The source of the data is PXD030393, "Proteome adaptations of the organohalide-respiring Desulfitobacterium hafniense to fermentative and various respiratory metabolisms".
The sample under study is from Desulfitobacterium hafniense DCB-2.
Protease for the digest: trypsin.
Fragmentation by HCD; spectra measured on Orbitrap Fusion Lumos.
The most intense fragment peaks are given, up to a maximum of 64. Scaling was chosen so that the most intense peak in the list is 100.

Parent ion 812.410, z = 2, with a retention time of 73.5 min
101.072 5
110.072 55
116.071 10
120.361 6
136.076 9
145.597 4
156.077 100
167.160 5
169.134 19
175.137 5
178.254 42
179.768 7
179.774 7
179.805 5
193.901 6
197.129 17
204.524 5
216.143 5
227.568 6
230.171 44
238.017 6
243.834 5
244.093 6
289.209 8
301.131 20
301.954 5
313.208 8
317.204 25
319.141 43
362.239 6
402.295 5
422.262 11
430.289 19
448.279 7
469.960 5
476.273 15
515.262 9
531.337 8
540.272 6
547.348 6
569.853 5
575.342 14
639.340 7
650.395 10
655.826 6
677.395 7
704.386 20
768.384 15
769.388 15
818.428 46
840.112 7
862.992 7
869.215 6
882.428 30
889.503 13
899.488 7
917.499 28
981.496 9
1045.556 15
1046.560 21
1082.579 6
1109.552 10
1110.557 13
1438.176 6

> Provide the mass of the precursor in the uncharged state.
Result 1622.805 Da; calc: (m/z − 1.00728) × 2.

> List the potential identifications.
[TMT6plex]-M[Oxidation]YVENVQPVYH [firm]

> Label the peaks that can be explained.
immonium Q at 101.072 | immonium H at 110.072 | immonium Y at 136.076 | y1 at 156.077 | intact tag at 230.171 | y2-H2O at 301.131 | y2 at 319.141 | b2-CH4SO at 476.273 | y4 at 515.262 | b2 at 540.272 | b3-CH4SO at 575.342 | b3 at 639.340 | b4-CH4SO at 704.386 | b4 at 768.384 | b5-CH4SO at 818.428 | b5 at 882.428 | b6-CH4SO at 917.499 | b6 at 981.496 | b7-CH4SO at 1045.556 | b7 at 1109.552 | b7 M+1 at 1110.557

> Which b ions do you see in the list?
b2, b3, b4, b5, b6 and b7.

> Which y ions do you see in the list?
y1, y2 and y4.